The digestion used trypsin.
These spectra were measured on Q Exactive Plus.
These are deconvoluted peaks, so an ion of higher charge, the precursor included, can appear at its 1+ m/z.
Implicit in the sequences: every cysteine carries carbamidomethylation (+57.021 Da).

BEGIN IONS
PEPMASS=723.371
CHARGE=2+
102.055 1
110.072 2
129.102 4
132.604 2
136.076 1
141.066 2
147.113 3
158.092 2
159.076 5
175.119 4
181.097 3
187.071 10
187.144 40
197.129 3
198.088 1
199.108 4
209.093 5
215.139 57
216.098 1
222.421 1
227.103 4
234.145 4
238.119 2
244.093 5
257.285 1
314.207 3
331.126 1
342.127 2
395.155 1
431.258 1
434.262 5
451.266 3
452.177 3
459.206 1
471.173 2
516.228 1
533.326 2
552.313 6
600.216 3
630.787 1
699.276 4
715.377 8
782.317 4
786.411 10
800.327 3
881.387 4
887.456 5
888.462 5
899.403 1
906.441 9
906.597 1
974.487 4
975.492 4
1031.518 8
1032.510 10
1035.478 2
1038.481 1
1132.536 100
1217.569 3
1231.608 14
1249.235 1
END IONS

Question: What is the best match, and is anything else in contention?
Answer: TIVPEDEEVTVSK
Probability correct: 99%

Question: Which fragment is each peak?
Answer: 102.055 is imm E, 129.102 is y1-H2O, 147.113 is y1, 187.144 is a2, 197.129 is b2-H2O, 199.108 is internal PE-CO, 209.093 is internal PE-H2O, 215.139 is b2, 227.103 is internal PE, 234.145 is y2, 314.207 is b3, 342.127 is internal PED, 434.262 is y4, 459.206 is internal EEVT, 471.173 is internal PEDE, 533.326 is y5, 600.216 is internal PEDEE, 906.441 is y8, 1035.478 is y9, 1132.536 is y10, 1231.608 is y11

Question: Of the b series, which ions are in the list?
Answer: b2 and b3.